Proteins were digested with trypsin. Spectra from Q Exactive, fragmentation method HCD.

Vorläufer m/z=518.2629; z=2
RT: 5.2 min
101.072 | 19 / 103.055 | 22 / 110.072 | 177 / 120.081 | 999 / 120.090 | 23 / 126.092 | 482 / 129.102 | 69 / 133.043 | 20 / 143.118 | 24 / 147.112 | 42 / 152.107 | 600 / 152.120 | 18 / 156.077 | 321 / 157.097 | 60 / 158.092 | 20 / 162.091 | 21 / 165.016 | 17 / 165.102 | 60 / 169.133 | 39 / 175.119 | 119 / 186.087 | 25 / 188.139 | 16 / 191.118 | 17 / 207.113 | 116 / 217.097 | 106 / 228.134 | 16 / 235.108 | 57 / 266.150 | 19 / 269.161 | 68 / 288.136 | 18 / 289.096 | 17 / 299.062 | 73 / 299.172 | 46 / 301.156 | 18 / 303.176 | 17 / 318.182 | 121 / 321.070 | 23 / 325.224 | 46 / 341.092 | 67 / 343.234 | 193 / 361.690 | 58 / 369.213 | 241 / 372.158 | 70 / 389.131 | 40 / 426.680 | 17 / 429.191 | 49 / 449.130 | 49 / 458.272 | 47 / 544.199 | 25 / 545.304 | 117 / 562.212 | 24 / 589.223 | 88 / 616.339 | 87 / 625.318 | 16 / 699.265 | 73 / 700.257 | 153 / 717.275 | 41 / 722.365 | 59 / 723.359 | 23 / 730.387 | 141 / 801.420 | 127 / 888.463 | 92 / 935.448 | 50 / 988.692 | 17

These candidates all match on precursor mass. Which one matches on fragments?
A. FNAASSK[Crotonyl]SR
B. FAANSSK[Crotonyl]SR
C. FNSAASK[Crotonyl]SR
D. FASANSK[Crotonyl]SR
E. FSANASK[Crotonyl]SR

E, that is, FSANASK[Crotonyl]SR. Count the b and y ions that match: 4 for A, 4 for B, 5 for C, 5 for D and 8 for E.

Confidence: confident, 99%
Interpreted peaks:
immonium F	120.08
y(1)-NH3	158.09
y(1)	175.12
a(2)	207.11
b(2)-H2O	217.10
b(2)	235.11
b(3)-H2O	288.14
y(3)	458.27
y(4)	545.30
y(5)	616.34
y(6)	730.39
y(7)	801.42
y(8)	888.46